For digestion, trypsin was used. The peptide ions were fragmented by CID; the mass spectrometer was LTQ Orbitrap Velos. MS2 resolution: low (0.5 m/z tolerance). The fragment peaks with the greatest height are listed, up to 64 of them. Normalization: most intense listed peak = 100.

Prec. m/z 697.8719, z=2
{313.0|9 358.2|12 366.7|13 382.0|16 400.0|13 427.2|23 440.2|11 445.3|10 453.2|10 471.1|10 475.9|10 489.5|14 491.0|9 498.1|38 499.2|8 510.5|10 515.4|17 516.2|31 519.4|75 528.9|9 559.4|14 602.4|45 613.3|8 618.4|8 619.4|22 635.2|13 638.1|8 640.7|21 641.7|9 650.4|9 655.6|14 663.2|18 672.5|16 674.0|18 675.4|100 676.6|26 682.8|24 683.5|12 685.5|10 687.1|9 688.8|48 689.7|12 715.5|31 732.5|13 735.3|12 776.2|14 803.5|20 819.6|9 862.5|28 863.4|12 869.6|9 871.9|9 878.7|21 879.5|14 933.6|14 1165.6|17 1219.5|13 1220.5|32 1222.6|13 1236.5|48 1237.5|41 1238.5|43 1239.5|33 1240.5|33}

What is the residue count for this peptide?
It contains 9 residues.

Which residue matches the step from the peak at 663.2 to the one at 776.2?
gap=113.0; residue=leucine or isoleucine (L/I); residue mass=113.1

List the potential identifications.
C[Nethylmaleimide]ESAFLSK[TMT6plex]R
Assignment confidence: very strong

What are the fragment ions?
519.4,y7^2+
688.8,p-H2O^2+
498.1,b4-H2O
1220.5,b8
516.2,b4
862.5,y5-NH3
427.2,b3-H2O
619.4,y3
663.2,b5
515.4,y2-NH3
776.2,b6
366.7,y4^2+
732.5,y4
358.2,b2
440.2,y5^2+
445.3,b3
475.9,y6^2+
499.2,b4-H2O isotope

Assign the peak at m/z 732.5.
Ion: y4. m/z: 732.5. Corresponds to the last 4 residues (LSKR), charge 1+.

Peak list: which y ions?
y3, y4, y5, y6 and y7.